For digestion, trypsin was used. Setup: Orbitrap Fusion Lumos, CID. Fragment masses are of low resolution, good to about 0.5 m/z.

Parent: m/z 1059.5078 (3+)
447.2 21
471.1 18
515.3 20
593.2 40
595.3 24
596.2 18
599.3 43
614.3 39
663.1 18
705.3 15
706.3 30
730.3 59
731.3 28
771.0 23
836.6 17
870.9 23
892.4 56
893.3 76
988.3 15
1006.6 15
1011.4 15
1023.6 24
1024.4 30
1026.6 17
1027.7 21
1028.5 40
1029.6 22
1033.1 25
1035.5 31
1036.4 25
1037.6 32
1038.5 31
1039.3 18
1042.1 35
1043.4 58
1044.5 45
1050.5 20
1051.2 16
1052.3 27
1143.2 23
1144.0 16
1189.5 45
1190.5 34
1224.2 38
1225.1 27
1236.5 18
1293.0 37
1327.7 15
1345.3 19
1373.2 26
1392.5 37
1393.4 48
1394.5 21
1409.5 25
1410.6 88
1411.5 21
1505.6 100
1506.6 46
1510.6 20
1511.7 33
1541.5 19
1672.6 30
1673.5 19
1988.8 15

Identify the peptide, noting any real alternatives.
[TMT6plex]-QIQMPTDYADIMMGYHC[Carbamidomethyl]WLC[Carbamidomethyl]GK[TMT6plex] (prob. 0.99)

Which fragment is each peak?
y3 593.2; y4 706.3; y5 892.4; y7 1189.5; y7^2 595.3; y9 1409.5; y9^2 705.3; y10^2 771.0; y11^2 836.6; y12^2 893.3; y18^2 1224.2; y21^2 1410.6; b2 471.1; b3 599.3; b4 730.3; b7 1043.4; b10 1392.5; b11 1505.6; b17^2 1143.2; b18^2 1236.5; b19^2 1293.0; b4 isotope 731.3; b7 isotope 1044.5; y7 isotope 1190.5; b11 isotope 1506.6

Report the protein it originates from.
Zinc finger CCCH domain-containing protein 7B (ZC3H7B, Q9UGR2), residues 828 to 849.

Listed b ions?
b2, b3, b4, b7, b10, b11, b17, b18 and b19.